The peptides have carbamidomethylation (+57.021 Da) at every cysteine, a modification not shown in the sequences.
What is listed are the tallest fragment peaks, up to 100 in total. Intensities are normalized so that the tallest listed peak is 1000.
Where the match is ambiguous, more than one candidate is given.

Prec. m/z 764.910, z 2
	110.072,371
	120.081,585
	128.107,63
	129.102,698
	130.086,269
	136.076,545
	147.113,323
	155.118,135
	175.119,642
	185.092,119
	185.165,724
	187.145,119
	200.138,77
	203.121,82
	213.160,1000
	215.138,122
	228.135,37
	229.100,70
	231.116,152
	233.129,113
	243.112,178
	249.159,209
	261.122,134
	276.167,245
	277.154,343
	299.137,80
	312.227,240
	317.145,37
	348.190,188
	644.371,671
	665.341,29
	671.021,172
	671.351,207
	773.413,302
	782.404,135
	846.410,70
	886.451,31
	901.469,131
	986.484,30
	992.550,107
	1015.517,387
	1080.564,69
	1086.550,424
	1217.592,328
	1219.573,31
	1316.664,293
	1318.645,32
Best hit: IVVMANQEGPTITR (0.99)
Modifications: none
Theoretical neutral mass: 1527.8079 Da
Intensity explained: 52%
Bonds covered: 9 of 13
Identified fragments:
b2	213.160
a2	185.165
y6	644.371
y1	175.119
y10	1086.550
y9	1015.517
y11	1217.592
y7	773.413
y12	1316.664
y2	276.167
b3	312.227
VM internal	231.116
y8	901.469
TI internal	215.138
TI-CO internal	187.145
VM-CO internal	203.121

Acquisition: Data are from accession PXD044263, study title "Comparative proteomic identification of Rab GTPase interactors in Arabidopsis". Derived from Arabidopsis thaliana. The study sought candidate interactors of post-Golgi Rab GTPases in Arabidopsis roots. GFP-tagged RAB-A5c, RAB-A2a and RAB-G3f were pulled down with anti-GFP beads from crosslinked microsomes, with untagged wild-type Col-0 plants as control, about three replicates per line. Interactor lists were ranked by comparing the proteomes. Conditions of this sample: strain: Col-0; material: roots; treatment: naphthyl acetic acid; dose: 5 µM; time: 3 days after treatment (17 days growth); medium: 0.3x Murashige and Skoog, 1% sucrose, liquid; extract: anti-GFP co-immunoprecipitation of crosslinked microsomes. The protease here was trypsin. Source instrument: Q Exactive.